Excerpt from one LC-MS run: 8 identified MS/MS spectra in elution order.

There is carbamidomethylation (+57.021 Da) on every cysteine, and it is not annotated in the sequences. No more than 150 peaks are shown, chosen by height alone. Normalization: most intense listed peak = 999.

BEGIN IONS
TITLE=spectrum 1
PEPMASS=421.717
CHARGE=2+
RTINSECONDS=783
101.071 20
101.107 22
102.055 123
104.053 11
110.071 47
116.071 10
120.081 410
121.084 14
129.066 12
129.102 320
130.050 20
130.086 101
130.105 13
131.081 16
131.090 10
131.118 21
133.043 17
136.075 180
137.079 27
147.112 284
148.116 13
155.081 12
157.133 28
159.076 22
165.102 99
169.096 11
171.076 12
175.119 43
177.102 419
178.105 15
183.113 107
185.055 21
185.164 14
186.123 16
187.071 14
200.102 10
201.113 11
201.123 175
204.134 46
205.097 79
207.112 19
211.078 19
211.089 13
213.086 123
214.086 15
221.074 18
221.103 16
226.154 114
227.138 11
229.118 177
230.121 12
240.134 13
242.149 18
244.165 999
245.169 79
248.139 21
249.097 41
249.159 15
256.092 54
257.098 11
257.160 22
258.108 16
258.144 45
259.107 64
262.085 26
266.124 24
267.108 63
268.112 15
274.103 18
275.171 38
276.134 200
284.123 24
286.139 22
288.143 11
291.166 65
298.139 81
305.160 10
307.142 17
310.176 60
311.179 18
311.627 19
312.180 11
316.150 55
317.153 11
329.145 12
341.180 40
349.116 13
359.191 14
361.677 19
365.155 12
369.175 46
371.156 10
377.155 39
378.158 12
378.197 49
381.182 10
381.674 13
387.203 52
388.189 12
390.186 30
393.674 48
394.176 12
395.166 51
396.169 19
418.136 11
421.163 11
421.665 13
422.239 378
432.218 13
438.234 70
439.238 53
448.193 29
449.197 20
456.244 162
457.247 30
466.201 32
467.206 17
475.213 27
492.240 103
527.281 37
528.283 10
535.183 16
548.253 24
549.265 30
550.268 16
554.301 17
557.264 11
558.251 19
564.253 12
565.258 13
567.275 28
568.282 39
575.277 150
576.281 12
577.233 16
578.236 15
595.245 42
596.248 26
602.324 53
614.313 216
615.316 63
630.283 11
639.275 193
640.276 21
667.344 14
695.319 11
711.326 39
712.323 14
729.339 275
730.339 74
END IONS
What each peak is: 101.107 (immonium K) | 129.102 (y1-H2O) | 130.086 (y1-NH3) | 130.105 (y1-H2O 13C) | 131.090 (y1-NH3 13C) | 147.112 (y1) | 148.116 (y1 13C) | 201.123 (a2) | 226.154 (y2-H2O) | 227.138 (y2-NH3) | 229.118 (b2) | 230.121 (b2 13C) | 244.165 (y2) | 245.169 (y2 13C) | 256.092 (internal DSA-H2O) | 257.098 (internal DSA-H2O 13C) | 274.103 (internal DSA) | 284.123 (internal APD) | 298.139 (b3-H2O) | 316.150 (b3) | 317.153 (b3 13C) | 341.180 (y3-H2O) | 359.191 (y3) | 369.175 (b4-H2O) | 371.156 (internal DSAP) | 438.234 (y4-H2O) | 456.244 (y4) | 457.247 (y4 13C) | 527.281 (y5) | 528.283 (y5 13C) | 614.313 (y6) | 615.316 (y6 13C) | 711.326 (y7-H2O) | 712.323 (y7-H2O 13C) | 729.339 (y7) | 730.339 (y7 13C)
Peptide call: IDSAPDPK 99%
Apparently also in the isolation window: GFM[Oxidation]NSSGK (2+, m/z 422.19): 204.134 (y2) | 205.097 (b2) | 291.166 (y3) | 378.197 (y4) | 492.240 (y5) | 639.275 (y6)

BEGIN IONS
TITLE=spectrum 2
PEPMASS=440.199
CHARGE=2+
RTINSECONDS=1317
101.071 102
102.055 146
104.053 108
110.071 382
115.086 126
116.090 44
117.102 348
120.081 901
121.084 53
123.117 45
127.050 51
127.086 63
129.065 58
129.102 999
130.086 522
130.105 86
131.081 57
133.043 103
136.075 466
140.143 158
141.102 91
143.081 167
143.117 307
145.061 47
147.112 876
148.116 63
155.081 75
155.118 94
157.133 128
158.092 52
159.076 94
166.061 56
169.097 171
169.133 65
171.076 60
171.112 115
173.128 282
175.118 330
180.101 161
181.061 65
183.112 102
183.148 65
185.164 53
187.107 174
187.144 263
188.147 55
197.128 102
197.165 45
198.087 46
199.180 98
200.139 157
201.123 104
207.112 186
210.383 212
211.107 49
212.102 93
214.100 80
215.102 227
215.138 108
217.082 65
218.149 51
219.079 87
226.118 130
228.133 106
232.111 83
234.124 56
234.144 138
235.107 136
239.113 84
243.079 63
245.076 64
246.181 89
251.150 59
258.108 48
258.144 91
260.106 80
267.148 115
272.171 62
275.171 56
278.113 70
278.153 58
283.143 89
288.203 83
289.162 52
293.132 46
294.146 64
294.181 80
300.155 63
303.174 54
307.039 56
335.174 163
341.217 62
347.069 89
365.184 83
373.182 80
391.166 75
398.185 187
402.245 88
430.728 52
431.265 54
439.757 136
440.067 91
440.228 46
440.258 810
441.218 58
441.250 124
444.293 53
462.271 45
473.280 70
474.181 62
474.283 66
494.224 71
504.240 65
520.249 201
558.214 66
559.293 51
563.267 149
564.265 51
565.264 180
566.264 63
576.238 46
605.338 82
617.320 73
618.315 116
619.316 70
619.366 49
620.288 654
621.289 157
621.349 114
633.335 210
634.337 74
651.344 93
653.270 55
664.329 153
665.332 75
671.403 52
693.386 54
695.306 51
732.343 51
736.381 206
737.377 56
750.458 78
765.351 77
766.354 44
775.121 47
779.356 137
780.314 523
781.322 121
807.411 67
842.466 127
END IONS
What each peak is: 104.053 (immonium M) | 129.102 (y1-H2O) | 130.086 (y1-NH3) | 130.105 (y1-H2O 13C) | 133.043 (immonium C(cam)) | 147.112 (y1) | 148.116 (y1 13C) | 232.111 (a2) | 260.106 (b2) | 278.153 (y2) | 335.174 (y3) | 563.267 (y5) | 564.265 (y5 13C) | 620.288 (y6) | 621.289 (y6 13C) | 780.314 (y7) | 781.322 (y7 13C)
Peptide call: VCGPMGMK 99%

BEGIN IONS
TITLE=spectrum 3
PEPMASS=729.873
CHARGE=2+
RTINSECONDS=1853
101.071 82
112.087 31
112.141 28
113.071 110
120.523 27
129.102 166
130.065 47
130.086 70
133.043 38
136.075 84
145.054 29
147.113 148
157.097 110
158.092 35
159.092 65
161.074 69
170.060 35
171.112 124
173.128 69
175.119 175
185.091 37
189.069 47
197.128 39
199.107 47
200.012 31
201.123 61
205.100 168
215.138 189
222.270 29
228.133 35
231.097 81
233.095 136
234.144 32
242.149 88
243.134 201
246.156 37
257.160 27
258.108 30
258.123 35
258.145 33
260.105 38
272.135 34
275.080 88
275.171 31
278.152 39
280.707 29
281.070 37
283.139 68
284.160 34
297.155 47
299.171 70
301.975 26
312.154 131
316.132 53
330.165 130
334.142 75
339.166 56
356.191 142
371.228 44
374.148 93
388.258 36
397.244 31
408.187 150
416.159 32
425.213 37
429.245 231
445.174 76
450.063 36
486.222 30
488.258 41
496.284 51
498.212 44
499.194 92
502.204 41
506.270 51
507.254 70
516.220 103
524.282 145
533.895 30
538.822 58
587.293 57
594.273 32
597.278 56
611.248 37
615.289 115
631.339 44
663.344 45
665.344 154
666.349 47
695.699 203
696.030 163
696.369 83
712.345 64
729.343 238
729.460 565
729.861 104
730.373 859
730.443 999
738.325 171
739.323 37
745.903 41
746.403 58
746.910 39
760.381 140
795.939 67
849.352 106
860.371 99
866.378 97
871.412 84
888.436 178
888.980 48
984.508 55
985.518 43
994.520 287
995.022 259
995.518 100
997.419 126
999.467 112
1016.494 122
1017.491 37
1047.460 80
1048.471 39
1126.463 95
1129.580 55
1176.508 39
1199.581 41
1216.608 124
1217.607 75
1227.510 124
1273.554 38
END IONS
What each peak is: 101.071 (immonium Q) | 129.102 (y1-H2O) | 130.086 (y1-NH3) | 147.113 (y1) | 215.138 (a2) | 243.134 (b2) | 312.154 (b3-H2O) | 330.165 (b3) | 371.228 (y3-NH3) | 388.258 (y3) | 631.339 (y5) | 760.381 (y6) | 871.412 (y7-NH3) | 888.436 (y7) | 999.467 (y8-NH3) | 1016.494 (y8) | 1017.491 (y8 13C) | 1129.580 (y9) | 1199.581 (y10-NH3) | 1216.608 (y10) | 1217.607 (y10 13C)
Peptide call: LESLQQENEQLK 99%

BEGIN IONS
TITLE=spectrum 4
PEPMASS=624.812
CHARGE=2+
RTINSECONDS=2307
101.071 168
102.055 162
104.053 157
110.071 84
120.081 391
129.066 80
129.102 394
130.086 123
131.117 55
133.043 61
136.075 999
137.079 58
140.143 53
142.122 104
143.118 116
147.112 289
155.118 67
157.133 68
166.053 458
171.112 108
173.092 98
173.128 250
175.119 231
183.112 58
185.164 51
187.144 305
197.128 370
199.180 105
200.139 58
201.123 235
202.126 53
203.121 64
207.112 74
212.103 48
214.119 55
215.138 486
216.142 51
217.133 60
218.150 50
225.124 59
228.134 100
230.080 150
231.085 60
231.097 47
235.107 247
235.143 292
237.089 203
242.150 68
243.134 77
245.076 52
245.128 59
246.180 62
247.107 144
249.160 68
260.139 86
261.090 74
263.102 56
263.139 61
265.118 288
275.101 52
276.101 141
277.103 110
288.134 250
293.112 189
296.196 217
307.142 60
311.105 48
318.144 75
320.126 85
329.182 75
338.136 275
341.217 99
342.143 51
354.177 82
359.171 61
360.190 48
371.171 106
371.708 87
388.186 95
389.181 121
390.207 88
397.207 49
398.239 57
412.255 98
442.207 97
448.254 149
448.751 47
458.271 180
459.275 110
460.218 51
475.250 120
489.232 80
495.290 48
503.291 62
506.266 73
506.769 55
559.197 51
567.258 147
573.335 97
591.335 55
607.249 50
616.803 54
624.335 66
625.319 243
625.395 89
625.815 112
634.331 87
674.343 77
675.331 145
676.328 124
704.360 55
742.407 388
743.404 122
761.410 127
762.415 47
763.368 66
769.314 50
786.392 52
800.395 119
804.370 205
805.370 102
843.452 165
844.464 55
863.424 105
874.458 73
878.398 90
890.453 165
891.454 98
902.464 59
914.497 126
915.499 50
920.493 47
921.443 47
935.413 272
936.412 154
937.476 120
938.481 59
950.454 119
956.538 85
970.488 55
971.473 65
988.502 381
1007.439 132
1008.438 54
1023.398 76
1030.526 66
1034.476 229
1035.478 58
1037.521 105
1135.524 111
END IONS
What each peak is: 102.055 (immonium E) | 104.053 (immonium M) | 129.102 (y1-H2O) | 130.086 (y1-NH3) | 147.112 (y1) | 187.144 (a2) | 197.128 (b2-H2O) | 215.138 (b2) | 216.142 (b2 13C) | 246.180 (y2) | 296.196 (b3-H2O) | 475.250 (y4) | 675.331 (y6) | 676.328 (y6 13C) | 804.370 (y7) | 805.370 (y7 13C) | 935.413 (y8) | 936.412 (y8 13C) | 1034.476 (y9) | 1035.478 (y9 13C) | 1135.524 (y10)
Peptide call: ITVMEAENDVK 99%

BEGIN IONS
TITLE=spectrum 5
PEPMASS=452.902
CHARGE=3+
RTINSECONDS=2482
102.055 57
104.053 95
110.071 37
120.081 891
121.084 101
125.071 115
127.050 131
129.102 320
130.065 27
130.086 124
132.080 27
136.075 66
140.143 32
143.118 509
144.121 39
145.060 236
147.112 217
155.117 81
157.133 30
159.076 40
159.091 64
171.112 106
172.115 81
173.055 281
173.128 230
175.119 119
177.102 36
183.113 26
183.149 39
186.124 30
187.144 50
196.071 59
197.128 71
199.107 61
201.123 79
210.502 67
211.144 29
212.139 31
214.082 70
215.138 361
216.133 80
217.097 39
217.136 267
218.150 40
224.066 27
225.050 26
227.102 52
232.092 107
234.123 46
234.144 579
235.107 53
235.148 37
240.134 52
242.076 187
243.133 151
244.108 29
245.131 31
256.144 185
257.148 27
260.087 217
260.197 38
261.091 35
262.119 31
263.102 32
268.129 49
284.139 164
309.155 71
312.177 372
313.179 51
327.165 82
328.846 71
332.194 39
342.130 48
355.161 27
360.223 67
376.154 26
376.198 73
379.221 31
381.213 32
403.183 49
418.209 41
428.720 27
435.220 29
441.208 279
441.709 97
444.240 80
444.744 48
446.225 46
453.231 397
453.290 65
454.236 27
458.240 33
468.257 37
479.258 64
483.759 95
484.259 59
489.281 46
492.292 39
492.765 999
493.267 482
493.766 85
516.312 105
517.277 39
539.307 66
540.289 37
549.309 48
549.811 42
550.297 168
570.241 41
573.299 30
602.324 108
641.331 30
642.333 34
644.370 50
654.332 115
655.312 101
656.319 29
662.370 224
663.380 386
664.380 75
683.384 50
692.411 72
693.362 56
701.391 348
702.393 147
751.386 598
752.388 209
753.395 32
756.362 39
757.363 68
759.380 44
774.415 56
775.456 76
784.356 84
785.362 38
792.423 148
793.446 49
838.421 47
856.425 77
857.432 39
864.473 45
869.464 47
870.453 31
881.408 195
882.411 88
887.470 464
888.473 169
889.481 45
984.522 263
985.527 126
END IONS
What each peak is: 129.102 (y1-H2O) | 130.086 (y1-NH3) | 145.060 (a2) | 147.112 (y1) | 159.091 (immonium W) | 173.055 (b2) | 216.133 (y2-H2O) | 232.092 (a3) | 234.144 (y2) | 235.148 (y2 13C) | 242.076 (b3-H2O) | 260.087 (b3) | 261.091 (b3 13C) | 355.161 (b4-H2O) | 444.240 (y7++) | 444.744 (y7++ 13C) | 446.225 (y4) | 468.257 (internal VRPD) | 483.759 (y8-H2O++) | 484.259 (y8-H2O++ 13C) | 492.765 (y8++) | 493.267 (y8++ 13C) | 493.766 (y8++ 13C2) | 539.307 (internal PWVR) | 549.309 (y9++) | 549.811 (y9++ 13C) | 602.324 (y5) | 683.384 (y6-H2O) | 701.391 (y6) | 702.393 (y6 13C) | 751.386 (internal PWVRPD) | 752.388 (internal PWVRPD 13C) | 753.395 (internal PWVRPD 13C2) | 869.464 (y7-H2O) | 887.470 (y7) | 888.473 (y7 13C) | 889.481 (y7 13C2) | 984.522 (y8) | 985.527 (y8 13C)
Peptide call: DGSLPWVRPDSK 99%

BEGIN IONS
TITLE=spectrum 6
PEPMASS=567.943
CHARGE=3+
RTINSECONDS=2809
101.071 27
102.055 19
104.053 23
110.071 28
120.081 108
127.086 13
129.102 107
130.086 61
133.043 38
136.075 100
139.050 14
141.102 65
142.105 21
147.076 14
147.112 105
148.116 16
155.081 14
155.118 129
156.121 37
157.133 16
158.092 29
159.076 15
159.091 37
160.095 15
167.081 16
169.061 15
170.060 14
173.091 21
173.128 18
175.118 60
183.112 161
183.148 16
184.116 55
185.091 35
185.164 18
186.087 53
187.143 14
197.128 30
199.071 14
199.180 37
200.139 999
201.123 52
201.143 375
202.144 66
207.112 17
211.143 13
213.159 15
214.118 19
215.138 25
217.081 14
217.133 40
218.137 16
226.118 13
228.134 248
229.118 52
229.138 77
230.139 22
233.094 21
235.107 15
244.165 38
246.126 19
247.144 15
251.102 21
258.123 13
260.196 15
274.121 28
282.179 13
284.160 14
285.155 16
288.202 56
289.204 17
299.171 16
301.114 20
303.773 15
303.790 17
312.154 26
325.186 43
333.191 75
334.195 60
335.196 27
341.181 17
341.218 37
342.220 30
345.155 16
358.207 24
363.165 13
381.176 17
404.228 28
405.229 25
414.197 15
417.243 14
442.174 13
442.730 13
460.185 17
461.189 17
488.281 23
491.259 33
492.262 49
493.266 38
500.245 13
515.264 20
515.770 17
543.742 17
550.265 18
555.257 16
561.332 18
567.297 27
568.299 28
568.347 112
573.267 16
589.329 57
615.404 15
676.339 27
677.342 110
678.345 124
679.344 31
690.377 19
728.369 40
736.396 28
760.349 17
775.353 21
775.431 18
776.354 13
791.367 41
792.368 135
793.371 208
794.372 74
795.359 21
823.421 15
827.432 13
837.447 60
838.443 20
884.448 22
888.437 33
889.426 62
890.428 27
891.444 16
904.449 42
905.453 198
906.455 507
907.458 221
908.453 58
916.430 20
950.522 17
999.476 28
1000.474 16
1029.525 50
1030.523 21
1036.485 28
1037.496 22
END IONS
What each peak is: 102.055 (a1) | 104.053 (immonium M) | 110.071 (immonium H) | 158.092 (y1-NH3) | 175.118 (y1) | 233.094 (a2) | 442.730 (y8++) | 500.245 (y9++) | 728.369 (y6) | 827.432 (y7) | 884.448 (y8) | 999.476 (y9) | 1000.474 (y9 13C)
Peptide call: EMLDTIDGVTTVHDR 90%

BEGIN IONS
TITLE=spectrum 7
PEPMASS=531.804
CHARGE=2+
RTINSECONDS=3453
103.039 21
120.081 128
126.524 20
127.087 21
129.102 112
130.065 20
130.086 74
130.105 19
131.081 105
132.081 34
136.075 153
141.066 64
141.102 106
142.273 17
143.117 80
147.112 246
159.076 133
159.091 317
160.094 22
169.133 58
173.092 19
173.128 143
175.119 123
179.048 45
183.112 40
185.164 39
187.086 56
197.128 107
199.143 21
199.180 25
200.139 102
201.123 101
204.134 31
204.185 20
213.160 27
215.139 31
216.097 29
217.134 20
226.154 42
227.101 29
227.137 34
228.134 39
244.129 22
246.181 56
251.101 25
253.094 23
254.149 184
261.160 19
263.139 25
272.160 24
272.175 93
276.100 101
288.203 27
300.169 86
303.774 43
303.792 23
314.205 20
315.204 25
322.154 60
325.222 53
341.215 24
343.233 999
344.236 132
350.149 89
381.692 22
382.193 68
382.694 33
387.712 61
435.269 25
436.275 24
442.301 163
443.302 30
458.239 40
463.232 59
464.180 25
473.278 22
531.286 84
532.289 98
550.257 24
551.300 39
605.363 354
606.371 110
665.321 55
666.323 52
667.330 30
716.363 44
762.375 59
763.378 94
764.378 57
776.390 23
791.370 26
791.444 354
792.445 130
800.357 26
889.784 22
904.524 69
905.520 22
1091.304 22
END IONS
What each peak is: 129.102 (y1-H2O) | 130.086 (y1-NH3) | 130.105 (y1-H2O 13C) | 131.081 (a2) | 136.075 (immonium Y) | 141.066 (b2-H2O) | 147.112 (y1) | 159.076 (b2) | 159.091 (immonium W) | 160.094 (immonium W 13C) | 169.133 (internal VP-CO) | 173.128 (internal SL-CO) | 183.112 (internal SL-H2O) | 197.128 (internal VP) | 201.123 (internal SL) | 246.181 (y2) | 254.149 (b3-H2O) | 263.139 (internal YV) | 272.160 (b3) | 272.175 (internal LW-CO) | 300.169 (internal LW) | 322.154 (internal WY-CO) | 325.222 (y3-H2O) | 343.233 (y3) | 344.236 (y3 13C) | 350.149 (internal WY) | 387.712 (y6-NH3++) | 442.301 (y4) | 443.302 (y4 13C) | 458.239 (b4) | 463.232 (internal LWY) | 605.363 (y5) | 606.371 (y5 13C) | 791.444 (y6) | 792.445 (y6 13C) | 904.524 (y7) | 905.520 (y7 13C)
Peptide call: ASLWYVPVK 99%

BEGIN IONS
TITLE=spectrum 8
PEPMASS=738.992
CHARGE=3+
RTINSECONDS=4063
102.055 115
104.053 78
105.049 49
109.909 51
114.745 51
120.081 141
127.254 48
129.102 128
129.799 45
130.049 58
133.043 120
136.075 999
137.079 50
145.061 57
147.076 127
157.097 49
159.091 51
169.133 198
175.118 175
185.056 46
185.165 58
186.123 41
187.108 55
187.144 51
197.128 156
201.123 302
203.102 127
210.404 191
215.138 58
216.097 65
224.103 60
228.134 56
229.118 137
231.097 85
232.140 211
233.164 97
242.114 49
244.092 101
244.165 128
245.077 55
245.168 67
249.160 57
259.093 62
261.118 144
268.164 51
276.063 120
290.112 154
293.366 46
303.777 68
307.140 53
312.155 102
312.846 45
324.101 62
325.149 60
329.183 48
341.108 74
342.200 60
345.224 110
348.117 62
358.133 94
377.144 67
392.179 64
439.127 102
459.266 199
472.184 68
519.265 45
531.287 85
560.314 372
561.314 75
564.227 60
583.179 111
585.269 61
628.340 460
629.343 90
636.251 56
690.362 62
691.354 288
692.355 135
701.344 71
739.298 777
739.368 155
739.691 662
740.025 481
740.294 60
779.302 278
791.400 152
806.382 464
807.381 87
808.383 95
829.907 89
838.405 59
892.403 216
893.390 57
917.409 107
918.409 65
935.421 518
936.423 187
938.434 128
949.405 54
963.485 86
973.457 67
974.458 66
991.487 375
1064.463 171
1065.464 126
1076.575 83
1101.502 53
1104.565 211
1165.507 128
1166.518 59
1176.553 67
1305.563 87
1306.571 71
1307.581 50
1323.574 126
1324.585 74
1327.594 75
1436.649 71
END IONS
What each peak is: 102.055 (immonium E) | 104.053 (immonium M) | 133.043 (immonium C(cam)) | 136.075 (immonium Y) | 137.079 (immonium Y 13C) | 145.061 (b2) | 169.133 (internal PV-CO) | 175.118 (y1) | 197.128 (internal PV) | 203.102 (internal TT) | 216.097 (internal TN) | 228.134 (internal NL) | 231.097 (internal TE) | 232.140 (y2) | 245.077 (internal ED) | 259.093 (internal EE) | 276.063 (internal CD) | 290.112 (b3-H2O) | 312.155 (internal DPV) | 324.101 (internal YC) | 329.183 (internal TNL) | 345.224 (y3) | 439.127 (internal YCD) | 459.266 (y4) | 472.184 (internal CDPV) | 560.314 (y5) | 561.314 (y5 13C) | 583.179 (b5) | 691.354 (y6) | 692.355 (y6 13C) | 779.302 (b7) | 806.382 (y7) | 807.381 (y7 13C) | 808.383 (y15-NH3++) | 917.409 (y8-H2O) | 918.409 (y8-H2O 13C) | 935.421 (y8) | 936.423 (y8 13C) | 949.405 (b9) | 1064.463 (y9) | 1065.464 (y9 13C) | 1165.507 (y10) | 1166.518 (y10 13C) | 1305.563 (y12-H2O) | 1306.571 (y12-H2O 13C) | 1307.581 (y12-H2O 13C2) | 1323.574 (y12) | 1324.585 (y12 13C)
Peptide call: GSYCDPVLGTTEEDMTNLGR 99%
Apparently also in the isolation window: DLYANTVLSGGSTM[Oxidation]YPGIADR (3+, m/z 739.69): 229.118 (b2) | 392.179 (b3) | 531.287 (y5) | 628.340 (y6) | 791.400 (y7) | 938.434 (y8) | 1327.594 (y13)

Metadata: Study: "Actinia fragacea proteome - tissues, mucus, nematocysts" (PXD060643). Sample from Actinia fragacea. Sample details: material: nematocysts; extract: SDT buffer protein extract, trypsin digest. Protein cleavage by trypsin. The mass spectrometer used for acquisition was Q Exactive HF.